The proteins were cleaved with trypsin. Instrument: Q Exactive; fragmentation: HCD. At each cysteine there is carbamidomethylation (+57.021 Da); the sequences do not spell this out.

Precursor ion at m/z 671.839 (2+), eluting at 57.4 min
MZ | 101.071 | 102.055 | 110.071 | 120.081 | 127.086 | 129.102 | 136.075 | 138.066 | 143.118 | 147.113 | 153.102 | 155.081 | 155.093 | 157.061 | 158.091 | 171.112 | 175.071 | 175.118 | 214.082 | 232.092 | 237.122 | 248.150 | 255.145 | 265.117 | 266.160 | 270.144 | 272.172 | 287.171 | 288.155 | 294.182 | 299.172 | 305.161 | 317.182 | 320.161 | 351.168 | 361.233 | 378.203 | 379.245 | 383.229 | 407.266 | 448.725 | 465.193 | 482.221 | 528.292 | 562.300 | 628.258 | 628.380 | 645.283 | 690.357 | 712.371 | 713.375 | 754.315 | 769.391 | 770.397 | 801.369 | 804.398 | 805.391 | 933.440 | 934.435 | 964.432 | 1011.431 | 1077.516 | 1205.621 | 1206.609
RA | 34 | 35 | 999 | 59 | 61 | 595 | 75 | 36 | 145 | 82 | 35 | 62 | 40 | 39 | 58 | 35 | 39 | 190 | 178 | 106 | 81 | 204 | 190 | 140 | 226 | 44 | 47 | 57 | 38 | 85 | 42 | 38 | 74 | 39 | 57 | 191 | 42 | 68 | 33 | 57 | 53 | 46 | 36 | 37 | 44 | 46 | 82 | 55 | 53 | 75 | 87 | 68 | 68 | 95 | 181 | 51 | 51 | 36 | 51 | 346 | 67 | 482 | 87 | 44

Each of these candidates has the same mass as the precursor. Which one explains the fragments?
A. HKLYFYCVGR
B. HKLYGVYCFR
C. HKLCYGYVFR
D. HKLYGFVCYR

Answer B: HKLYGVYCFR. A count of matched b and y ions gives 7 for A, 9 for B, 7 for C and 7 for D.

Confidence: 0.99
Ion assignments:
110.071: Imm-H
120.081: Imm-F
136.075: Imm-Y
158.091: y1-NH3
175.118: y1
248.150: b2-H2O
266.160: b2
305.161: y2-NH3
320.161: YGV internal
361.233: b3-H2O
379.245: b3
465.193: y3-NH3
482.221: y3
628.258: y4-NH3
645.283: y4
801.369: y6
964.432: y7
1077.516: y8
1205.621: y9